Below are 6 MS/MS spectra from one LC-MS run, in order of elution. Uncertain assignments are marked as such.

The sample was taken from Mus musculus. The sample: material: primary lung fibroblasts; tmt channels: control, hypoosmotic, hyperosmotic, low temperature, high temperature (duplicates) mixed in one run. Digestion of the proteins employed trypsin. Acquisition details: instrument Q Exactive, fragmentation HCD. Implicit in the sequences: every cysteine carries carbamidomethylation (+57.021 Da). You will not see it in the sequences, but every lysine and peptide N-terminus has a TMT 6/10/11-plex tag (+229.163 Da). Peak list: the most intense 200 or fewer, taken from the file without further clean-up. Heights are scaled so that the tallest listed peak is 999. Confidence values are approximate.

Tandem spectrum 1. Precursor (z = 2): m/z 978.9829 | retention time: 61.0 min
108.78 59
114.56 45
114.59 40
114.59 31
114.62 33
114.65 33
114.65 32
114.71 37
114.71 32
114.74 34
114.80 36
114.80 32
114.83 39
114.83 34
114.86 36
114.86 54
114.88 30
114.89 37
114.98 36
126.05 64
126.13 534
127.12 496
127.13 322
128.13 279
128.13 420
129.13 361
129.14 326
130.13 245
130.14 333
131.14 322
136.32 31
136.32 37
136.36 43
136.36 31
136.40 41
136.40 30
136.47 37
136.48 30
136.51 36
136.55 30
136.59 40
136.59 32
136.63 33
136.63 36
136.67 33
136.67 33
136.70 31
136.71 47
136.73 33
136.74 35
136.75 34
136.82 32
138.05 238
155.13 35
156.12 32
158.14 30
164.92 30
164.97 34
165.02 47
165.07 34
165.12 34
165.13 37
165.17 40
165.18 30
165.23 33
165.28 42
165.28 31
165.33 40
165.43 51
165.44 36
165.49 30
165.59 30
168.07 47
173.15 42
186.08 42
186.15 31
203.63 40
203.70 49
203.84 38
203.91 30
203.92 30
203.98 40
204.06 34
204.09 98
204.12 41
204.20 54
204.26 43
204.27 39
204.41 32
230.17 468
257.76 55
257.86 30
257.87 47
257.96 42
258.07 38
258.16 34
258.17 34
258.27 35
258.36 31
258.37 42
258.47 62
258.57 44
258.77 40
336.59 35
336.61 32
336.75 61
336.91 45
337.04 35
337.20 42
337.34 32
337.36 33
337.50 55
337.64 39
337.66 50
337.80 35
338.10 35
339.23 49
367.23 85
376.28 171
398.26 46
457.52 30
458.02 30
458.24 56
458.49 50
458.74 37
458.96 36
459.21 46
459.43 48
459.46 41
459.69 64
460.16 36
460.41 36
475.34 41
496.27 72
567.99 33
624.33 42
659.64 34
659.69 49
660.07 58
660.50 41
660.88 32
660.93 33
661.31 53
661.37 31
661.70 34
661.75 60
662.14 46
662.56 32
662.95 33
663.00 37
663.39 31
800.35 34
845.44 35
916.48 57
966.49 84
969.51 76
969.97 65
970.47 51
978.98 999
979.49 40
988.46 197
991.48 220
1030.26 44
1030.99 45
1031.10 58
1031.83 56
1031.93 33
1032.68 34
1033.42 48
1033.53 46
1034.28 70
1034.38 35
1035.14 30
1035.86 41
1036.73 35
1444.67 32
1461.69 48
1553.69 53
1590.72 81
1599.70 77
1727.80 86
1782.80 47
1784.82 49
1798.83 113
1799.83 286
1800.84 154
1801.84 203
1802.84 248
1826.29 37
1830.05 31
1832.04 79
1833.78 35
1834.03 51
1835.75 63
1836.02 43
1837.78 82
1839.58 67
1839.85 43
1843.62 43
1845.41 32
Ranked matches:
  HEQNIDCGGGYVK and a sodium ion in place of a proton (+21.982 Da), position not fixed by the fragments [40%]
Peaks accounted for: 126.13 -> tag reporter, 127.12 -> tag reporter, 127.13 -> tag reporter, 128.13 -> tag reporter, 128.13 -> tag reporter, 129.13 -> tag reporter, 129.14 -> tag reporter, 130.13 -> tag reporter, 130.14 -> tag reporter, 131.14 -> tag reporter, 230.17 -> whole tag, 339.23 -> a1, 367.23 -> b1, 376.28 -> y1, 475.34 -> y2, 496.27 -> b2, 624.33 -> b3, 969.51 -> y7, 969.97 -> precursor-H2O++, 970.47 -> precursor-H2O++ iso1, 978.98 -> precursor++, 979.49 -> precursor++ iso1, 988.46 -> b6, 1444.67 -> y11-NH3, 1461.69 -> y11, 1590.72 -> y12

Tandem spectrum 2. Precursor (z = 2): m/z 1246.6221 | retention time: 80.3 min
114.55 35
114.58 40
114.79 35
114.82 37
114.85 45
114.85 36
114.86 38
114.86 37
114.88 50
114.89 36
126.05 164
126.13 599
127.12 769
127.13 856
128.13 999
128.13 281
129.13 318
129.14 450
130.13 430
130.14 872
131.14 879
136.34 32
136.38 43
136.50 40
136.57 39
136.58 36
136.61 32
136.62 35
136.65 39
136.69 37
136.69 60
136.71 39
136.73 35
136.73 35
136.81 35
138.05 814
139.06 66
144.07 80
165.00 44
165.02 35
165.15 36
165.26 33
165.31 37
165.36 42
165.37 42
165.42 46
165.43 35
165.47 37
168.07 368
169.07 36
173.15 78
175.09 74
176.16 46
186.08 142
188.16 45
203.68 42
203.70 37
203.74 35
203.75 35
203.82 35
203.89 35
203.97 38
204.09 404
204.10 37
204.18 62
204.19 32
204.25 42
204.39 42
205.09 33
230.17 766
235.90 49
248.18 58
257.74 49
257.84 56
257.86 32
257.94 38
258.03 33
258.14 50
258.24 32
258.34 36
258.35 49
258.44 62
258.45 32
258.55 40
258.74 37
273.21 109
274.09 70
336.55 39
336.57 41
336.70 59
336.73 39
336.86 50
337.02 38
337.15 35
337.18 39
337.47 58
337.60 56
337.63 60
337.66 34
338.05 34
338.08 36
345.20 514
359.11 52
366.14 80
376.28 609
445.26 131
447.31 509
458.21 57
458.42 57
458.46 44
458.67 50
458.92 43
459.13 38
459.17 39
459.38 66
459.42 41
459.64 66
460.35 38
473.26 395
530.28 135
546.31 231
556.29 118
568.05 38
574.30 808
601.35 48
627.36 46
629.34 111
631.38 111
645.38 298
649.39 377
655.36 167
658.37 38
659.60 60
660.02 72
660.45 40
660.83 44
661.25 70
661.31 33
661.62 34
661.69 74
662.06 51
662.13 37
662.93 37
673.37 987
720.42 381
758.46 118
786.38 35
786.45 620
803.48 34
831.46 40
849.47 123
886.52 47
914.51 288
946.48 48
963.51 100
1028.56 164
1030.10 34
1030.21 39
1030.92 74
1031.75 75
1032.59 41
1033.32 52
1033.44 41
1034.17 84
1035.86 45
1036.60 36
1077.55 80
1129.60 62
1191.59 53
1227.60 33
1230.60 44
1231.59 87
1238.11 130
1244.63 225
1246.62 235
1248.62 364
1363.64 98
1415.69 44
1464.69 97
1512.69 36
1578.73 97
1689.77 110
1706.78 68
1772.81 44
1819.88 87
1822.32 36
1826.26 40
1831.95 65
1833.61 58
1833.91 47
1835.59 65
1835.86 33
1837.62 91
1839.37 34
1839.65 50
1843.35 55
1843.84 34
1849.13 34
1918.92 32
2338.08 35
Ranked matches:
  DQTVIQNTDGNNNEAW(ox)AK [90%]
Chemical formula: C99[13C]8H168N28[15N]2O38 | Organism: Bos taurus
Peaks accounted for: 126.13 -> tag reporter, 127.12 -> tag reporter, 127.13 -> tag reporter, 128.13 -> tag reporter, 128.13 -> tag reporter, 129.13 -> tag reporter, 129.14 -> tag reporter, 130.13 -> tag reporter, 130.14 -> tag reporter, 131.14 -> tag reporter, 230.17 -> whole tag, 345.20 -> b1, 376.28 -> y1, 445.26 -> a2, 447.31 -> y2, 473.26 -> b2, 546.31 -> a3, 556.29 -> b3-H2O, 574.30 -> b3, 631.38 -> y3-H2O, 645.38 -> a4, 649.39 -> y3, 655.36 -> b4-H2O, 673.37 -> b4, 720.42 -> y4, 758.46 -> a5, 786.45 -> b5, 831.46 -> y5-H2O, 849.47 -> y5, 886.52 -> a6, 914.51 -> b6, 946.48 -> y6-NH3, 963.51 -> y6, 1028.56 -> b7, 1077.55 -> y7, 1129.60 -> b8, 1191.59 -> y8, 1227.60 -> b9-NH3, 1230.60 -> y9-H2O, 1231.59 -> y9-NH3, 1238.11 -> precursor-NH3++, 1244.63 -> b9, 1246.62 -> precursor++, 1248.62 -> y9, 1363.64 -> y10, 1415.69 -> b11, 1464.69 -> y11, 1578.73 -> y12, 1689.77 -> y13-NH3, 1706.78 -> y13, 1772.81 -> b14, 1819.88 -> y14

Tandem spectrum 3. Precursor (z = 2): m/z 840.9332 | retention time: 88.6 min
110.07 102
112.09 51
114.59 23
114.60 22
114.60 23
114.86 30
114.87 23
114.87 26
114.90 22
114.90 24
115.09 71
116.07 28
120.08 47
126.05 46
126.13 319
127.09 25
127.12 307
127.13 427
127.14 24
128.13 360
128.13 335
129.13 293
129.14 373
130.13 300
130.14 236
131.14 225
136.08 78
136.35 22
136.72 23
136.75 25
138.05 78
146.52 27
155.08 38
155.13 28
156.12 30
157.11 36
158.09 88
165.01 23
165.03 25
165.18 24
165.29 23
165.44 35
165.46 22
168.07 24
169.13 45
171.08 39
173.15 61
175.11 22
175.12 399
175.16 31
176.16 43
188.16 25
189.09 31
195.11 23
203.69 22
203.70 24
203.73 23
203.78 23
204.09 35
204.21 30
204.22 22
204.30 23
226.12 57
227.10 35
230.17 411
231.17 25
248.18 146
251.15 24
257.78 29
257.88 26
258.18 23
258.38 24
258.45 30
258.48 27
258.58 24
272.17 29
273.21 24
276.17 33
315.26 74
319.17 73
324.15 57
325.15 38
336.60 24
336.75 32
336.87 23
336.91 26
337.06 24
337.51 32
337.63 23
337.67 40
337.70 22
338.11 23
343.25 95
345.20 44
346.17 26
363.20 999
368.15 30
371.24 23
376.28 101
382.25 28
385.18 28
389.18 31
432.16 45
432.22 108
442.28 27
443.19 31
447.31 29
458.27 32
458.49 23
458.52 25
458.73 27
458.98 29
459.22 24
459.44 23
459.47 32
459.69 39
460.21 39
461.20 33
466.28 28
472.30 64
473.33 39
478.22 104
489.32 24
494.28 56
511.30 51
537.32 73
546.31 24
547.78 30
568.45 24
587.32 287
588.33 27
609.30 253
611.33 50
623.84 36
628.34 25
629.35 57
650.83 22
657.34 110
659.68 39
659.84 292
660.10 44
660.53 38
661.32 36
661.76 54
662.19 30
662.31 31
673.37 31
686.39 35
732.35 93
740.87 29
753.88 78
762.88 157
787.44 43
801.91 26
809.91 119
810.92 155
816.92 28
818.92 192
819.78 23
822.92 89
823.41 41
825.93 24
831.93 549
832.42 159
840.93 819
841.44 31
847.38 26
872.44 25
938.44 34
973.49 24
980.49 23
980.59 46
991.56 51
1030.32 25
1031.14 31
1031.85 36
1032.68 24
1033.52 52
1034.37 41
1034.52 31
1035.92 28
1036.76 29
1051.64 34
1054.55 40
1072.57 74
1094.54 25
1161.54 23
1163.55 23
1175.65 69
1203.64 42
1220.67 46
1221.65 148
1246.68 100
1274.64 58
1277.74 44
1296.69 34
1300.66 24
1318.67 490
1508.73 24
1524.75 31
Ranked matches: unknown

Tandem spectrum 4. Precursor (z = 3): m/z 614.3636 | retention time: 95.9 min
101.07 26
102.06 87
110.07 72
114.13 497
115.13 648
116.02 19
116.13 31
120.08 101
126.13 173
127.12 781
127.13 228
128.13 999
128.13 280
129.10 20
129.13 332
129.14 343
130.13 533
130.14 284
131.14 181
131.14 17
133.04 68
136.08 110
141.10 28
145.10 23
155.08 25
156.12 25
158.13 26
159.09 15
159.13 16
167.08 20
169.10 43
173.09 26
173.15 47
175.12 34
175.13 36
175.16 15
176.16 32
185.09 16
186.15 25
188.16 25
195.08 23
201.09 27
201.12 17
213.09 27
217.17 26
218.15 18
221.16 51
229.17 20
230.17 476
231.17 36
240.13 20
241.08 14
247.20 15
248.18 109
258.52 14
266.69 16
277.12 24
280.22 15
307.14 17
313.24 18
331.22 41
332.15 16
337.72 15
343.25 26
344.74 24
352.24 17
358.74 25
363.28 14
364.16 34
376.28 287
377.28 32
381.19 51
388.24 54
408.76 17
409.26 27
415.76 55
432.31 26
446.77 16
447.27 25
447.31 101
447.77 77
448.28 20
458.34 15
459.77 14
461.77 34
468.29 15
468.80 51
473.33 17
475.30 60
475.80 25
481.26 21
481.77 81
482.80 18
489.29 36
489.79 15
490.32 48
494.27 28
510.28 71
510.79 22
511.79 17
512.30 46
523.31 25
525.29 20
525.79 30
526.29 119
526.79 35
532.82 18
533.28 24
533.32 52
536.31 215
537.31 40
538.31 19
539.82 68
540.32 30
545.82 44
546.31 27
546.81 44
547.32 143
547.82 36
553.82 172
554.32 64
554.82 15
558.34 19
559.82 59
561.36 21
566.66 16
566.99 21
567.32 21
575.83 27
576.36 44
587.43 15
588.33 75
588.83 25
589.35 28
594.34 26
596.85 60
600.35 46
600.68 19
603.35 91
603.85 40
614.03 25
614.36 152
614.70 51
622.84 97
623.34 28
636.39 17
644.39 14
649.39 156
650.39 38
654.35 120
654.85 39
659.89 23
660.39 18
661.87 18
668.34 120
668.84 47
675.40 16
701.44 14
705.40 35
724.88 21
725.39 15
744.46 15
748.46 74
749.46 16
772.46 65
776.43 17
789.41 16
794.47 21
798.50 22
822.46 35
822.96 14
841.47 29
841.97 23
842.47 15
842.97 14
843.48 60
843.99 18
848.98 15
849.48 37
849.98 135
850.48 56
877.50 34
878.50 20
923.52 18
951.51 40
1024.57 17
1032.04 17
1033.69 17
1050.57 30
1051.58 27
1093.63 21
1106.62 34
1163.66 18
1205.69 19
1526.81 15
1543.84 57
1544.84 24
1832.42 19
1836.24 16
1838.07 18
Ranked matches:
  KETFEVLCK [75%]
Peaks accounted for: 102.06 -> imm. E, 120.08 -> imm. F, 126.13 -> tag reporter, 127.12 -> tag reporter, 127.13 -> tag reporter, 128.13 -> tag reporter, 128.13 -> tag reporter, 129.13 -> tag reporter, 129.14 -> tag reporter, 130.13 -> tag reporter, 130.14 -> tag reporter, 131.14 -> tag reporter, 131.14 -> tag reporter, 133.04 -> imm. C(cam), 230.17 -> whole tag, 231.17 -> whole tag iso1, 358.74 -> b2++, 376.28 -> y1, 377.28 -> y1 iso1, 409.26 -> b3++, 482.80 -> b4++, 536.31 -> y2, 537.31 -> y2 iso1, 538.31 -> y2 iso2, 547.32 -> b5++, 547.82 -> b5++ iso1, 587.43 -> b1, 596.85 -> b6++, 614.36 -> precursor+++, 614.70 -> precursor+++ iso1, 644.39 -> b7-H2O++, 649.39 -> y3, 650.39 -> y3 iso1, 748.46 -> y4, 749.46 -> y4 iso1, 877.50 -> y5, 878.50 -> y5 iso1, 1024.57 -> y6, 1093.63 -> b5

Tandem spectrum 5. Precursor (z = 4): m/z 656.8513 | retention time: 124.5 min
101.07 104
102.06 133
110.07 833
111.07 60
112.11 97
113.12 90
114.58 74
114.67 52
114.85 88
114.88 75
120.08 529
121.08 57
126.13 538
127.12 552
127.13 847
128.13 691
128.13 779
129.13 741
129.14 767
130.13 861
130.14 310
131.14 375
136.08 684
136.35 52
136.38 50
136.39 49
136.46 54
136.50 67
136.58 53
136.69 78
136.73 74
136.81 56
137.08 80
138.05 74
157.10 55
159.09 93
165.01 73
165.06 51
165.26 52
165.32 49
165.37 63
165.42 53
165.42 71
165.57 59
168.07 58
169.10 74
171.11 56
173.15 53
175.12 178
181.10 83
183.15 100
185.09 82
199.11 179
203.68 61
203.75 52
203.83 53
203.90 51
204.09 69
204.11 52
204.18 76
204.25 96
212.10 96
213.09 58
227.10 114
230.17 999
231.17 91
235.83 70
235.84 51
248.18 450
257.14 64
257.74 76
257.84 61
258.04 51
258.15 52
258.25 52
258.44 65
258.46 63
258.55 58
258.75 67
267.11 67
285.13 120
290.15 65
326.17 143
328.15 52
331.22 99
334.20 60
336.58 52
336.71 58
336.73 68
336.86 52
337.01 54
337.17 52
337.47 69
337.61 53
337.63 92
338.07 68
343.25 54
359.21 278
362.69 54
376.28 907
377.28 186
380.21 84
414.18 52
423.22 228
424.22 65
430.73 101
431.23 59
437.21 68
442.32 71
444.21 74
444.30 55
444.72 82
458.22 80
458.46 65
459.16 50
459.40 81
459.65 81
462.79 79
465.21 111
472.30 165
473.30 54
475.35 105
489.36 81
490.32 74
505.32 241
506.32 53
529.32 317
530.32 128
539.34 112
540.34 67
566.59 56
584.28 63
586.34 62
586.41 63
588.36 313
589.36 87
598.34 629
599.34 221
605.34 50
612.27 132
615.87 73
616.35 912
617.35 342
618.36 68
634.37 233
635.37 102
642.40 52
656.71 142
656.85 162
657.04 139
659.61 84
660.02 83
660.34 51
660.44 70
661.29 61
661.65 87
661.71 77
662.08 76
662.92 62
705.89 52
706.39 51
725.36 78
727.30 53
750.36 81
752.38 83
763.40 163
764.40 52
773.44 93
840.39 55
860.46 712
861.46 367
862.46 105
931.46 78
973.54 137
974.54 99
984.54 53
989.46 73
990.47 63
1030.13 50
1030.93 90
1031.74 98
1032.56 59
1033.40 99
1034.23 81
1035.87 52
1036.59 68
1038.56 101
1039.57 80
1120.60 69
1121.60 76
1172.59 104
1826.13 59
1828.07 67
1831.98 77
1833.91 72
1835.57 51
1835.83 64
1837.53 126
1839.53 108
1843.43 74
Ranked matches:
  EIGSPPLDPTEHFLPEEEK selected as M+2 [99%]
Chemical formula: C113[13C]8H186N24[15N]2O38 | Organism: Mus musculus
Peaks accounted for: 102.06 -> imm. E, 110.07 -> imm. H, 111.07 -> imm. H iso1, 120.08 -> imm. F, 121.08 -> imm. F iso1, 126.13 -> tag reporter, 127.12 -> tag reporter, 127.13 -> tag reporter, 128.13 -> tag reporter, 128.13 -> tag reporter, 129.13 -> tag reporter, 129.14 -> tag reporter, 130.13 -> tag reporter, 130.14 -> tag reporter, 131.14 -> tag reporter, 157.10 -> int SP-CO, 171.11 -> int IG, 181.10 -> int PT-H2O, 185.09 -> int SP, 199.11 -> int PT, 213.09 -> int DP, 227.10 -> int PE, 230.17 -> whole tag, 231.17 -> whole tag iso1, 257.14 -> int HF-CO, 258.15 -> int IGS, 267.11 -> int EH, 285.13 -> int HF, 326.17 -> int PLD, 328.15 -> int PTE, 331.22 -> a1, 359.21 -> b1, 376.28 -> y1, 377.28 -> y1 iso1, 414.18 -> int EHF, 423.22 -> int PPLD, 424.22 -> int PPLD iso1, 430.73 -> y5++, 431.23 -> y5++ iso1, 444.30 -> a2, 465.21 -> int PTEH, 472.30 -> b2, 473.30 -> b2 iso1, 505.32 -> y2, 506.32 -> y2 iso1, 529.32 -> b3, 530.32 -> b3 iso1, 588.36 -> a4, 589.36 -> a4 iso1, 598.34 -> b4-H2O, 599.34 -> b4-H2O iso1, 612.27 -> int PTEHF, 616.35 -> b4, 617.35 -> b4 iso1, 618.36 -> b4 iso2, 634.37 -> y3, 635.37 -> y3 iso1, 725.36 -> int PTEHFL, 763.40 -> y4, 764.40 -> y4 iso1, 860.46 -> y5, 861.46 -> y5 iso1, 862.46 -> y5 iso2, 973.54 -> y6, 974.54 -> y6 iso1, 1038.56 -> b8, 1039.57 -> b8 iso1, 1120.60 -> y7, 1121.60 -> y7 iso1

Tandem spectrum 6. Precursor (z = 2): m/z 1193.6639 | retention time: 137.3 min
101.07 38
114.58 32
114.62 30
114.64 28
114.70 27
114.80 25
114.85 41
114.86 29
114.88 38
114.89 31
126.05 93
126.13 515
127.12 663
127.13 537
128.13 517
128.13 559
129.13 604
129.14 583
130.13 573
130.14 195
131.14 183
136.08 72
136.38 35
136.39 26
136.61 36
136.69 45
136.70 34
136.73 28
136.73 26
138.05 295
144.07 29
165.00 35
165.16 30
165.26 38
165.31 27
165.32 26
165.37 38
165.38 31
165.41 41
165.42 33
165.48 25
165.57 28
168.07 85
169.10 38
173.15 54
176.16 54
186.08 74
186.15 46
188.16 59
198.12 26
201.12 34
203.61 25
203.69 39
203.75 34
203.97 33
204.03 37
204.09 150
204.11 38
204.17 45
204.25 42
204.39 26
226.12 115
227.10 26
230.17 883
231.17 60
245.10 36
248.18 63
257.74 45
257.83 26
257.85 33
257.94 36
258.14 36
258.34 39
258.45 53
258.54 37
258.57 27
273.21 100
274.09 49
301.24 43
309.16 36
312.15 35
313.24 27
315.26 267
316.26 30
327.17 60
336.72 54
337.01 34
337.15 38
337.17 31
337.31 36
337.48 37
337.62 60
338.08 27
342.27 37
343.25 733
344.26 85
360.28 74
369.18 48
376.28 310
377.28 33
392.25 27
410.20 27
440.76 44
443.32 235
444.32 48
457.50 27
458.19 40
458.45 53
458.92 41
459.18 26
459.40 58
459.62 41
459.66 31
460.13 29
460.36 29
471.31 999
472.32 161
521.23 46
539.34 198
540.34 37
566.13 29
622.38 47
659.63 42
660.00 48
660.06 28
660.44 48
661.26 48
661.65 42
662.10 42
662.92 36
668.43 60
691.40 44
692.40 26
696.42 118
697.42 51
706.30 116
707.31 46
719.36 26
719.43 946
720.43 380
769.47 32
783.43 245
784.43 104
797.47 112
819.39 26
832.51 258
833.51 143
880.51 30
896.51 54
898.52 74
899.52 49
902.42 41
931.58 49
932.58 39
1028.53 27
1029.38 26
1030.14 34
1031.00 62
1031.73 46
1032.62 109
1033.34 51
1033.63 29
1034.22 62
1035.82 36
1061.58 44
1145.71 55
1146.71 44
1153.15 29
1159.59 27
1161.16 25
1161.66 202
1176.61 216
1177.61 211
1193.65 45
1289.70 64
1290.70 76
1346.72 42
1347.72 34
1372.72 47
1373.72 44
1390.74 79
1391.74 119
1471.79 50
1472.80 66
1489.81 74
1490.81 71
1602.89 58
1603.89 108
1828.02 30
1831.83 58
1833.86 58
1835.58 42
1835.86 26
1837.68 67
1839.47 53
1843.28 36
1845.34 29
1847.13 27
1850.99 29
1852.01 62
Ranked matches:
  LQPQTTYDITVLPM(ox)YK selected as M+1 [85%]
  LQPQTTYDITVLP(ox)MYK selected as M+1 [15%]
Too few site-determining ions to place the modification firmly.
Chemical formula: C104[13C]8H179N21[15N]2O31S | Organism: Mus musculus
Peaks accounted for, taking the likeliest candidate: 101.07 -> imm. Q, 126.13 -> tag reporter, 127.12 -> tag reporter, 127.13 -> tag reporter, 128.13 -> tag reporter, 128.13 -> tag reporter, 129.13 -> tag reporter, 129.14 -> tag reporter, 130.13 -> tag reporter, 130.14 -> tag reporter, 131.14 -> tag reporter, 136.08 -> imm. Y, 230.17 -> whole tag, 231.17 -> whole tag iso1, 309.16 -> int PQT-H2O, 315.26 -> a1, 316.26 -> a1 iso1, 327.17 -> int PQT, 343.25 -> b1, 344.26 -> b1 iso1, 376.28 -> y1, 377.28 -> y1 iso1, 443.32 -> a2, 444.32 -> a2 iso1, 471.31 -> b2, 472.32 -> b2 iso1, 539.34 -> y2, 540.34 -> y2 iso1, 622.38 -> y3-CH4SO, 668.43 -> a4, 696.42 -> b4, 697.42 -> b4 iso1, 706.30 -> int PQTTYD, 707.31 -> int PQTTYD iso1, 719.43 -> y4-CH4SO, 720.43 -> y4-CH4SO iso1, 769.47 -> a5, 783.43 -> y4, 784.43 -> y4 iso1, 797.47 -> b5, 832.51 -> y5-CH4SO, 833.51 -> y5-CH4SO iso1, 880.51 -> b6-H2O, 896.51 -> y5, 898.52 -> b6, 899.52 -> b6 iso1, 931.58 -> y6-CH4SO, 932.58 -> y6-CH4SO iso1, 1032.62 -> y7-CH4SO, 1033.63 -> y7-CH4SO iso1, 1061.58 -> b7, 1145.71 -> y8-CH4SO, 1146.71 -> y8-CH4SO iso1, 1159.59 -> b8-NH3, 1161.16 -> precursor-CH4SO++, 1161.66 -> precursor-CH4SO++ iso1, 1176.61 -> b8, 1177.61 -> b8 iso1, 1289.70 -> b9, 1290.70 -> b9 iso1, 1372.72 -> b10-H2O, 1373.72 -> b10-H2O iso1, 1390.74 -> b10, 1391.74 -> b10 iso1, 1471.79 -> b11-H2O, 1472.80 -> b11-H2O iso1, 1489.81 -> b11, 1490.81 -> b11 iso1, 1602.89 -> b12, 1603.89 -> b12 iso1